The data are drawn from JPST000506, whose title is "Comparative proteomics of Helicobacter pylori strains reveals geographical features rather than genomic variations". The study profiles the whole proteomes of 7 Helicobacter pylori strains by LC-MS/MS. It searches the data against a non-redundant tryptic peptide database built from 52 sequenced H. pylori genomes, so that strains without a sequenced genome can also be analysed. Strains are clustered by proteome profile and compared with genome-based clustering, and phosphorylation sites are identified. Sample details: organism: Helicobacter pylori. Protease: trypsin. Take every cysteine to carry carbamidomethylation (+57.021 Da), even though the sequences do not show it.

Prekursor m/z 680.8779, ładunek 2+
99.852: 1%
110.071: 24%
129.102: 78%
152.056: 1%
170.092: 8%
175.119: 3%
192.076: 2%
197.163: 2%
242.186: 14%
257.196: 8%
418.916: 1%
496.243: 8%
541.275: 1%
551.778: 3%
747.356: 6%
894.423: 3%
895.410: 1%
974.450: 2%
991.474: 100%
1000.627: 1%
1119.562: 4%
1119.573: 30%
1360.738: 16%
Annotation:
175.119 y1 +R
747.356 y6
894.423 y7 +F
991.474 y8 +P
496.243 y8^2
1119.573 y9 +K
242.186 b2 +IK
974.450 y8-NH3
551.778 y9-NH3^2
257.196 internal KK
110.071 H immonium
Peptide: IKKPFSYANHR, almost certain, 99%
Modified residues: none
Molecular formula: C63H97N19O15
Theoretical neutral mass: 1359.7412 Da
Precursor error: +0.1 ppm
Matched intensity: 63%
Bonds covered: 5 of 10
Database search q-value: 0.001
Source protein: Histidine--tRNA ligase (hisS, A0AB36KBN9)
Location: 384-394
Species: Helicobacter pylori
Order taken from the database: I1-K2, S6-H10